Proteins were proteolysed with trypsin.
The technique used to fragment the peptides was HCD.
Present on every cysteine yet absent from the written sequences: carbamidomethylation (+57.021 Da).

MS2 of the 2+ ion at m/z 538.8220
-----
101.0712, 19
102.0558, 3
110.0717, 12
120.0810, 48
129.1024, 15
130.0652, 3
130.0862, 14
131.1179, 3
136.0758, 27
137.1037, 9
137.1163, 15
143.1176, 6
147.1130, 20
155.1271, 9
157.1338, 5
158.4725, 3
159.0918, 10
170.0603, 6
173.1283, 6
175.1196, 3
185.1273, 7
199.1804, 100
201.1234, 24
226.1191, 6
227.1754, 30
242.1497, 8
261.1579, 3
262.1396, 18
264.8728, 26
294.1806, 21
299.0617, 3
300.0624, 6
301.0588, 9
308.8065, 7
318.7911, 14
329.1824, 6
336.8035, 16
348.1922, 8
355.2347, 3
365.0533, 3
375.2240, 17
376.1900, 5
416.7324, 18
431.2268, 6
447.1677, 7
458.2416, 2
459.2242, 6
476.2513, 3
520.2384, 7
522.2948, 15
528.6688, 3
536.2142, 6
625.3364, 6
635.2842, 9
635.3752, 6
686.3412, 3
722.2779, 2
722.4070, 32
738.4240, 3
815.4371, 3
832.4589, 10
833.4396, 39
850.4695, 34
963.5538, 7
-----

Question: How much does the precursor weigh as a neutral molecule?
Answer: 1075.629 Da, the result of (m/z minus 1.00728) times 2.

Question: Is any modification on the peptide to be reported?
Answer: Negative.

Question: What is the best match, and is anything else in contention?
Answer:
1. LLQSLFLDK - very strong, 99%

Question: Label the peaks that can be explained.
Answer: 147.11 = y1+, 262.14 = y2+, 375.22 = y3+, 522.29 = y4+, 635.38 = y5+, 722.41 = y6+, 850.47 = y7+, 963.55 = y8+, 227.18 = b2+, 355.23 = b3+, 129.10 = y1-H2O+, 130.09 = y1-NH3+, 832.46 = y7-H2O+, 833.44 = y7-NH3+, 416.73 = y7-H2O++, 199.18 = a2+, 173.13 = internal SL-CO, 201.12 = internal SL, 242.15 = internal LQ, 261.16 = internal LF, 329.18 = internal LQS, 348.19 = internal SLF, 376.19 = internal FLD, 476.25 = internal QSLF, 101.07 = Imm-Q, 120.08 = Imm-F

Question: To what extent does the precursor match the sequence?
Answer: With a calculated m/z of 538.8211, the error comes to +1.6 ppm.

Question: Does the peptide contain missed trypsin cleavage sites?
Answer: No, none.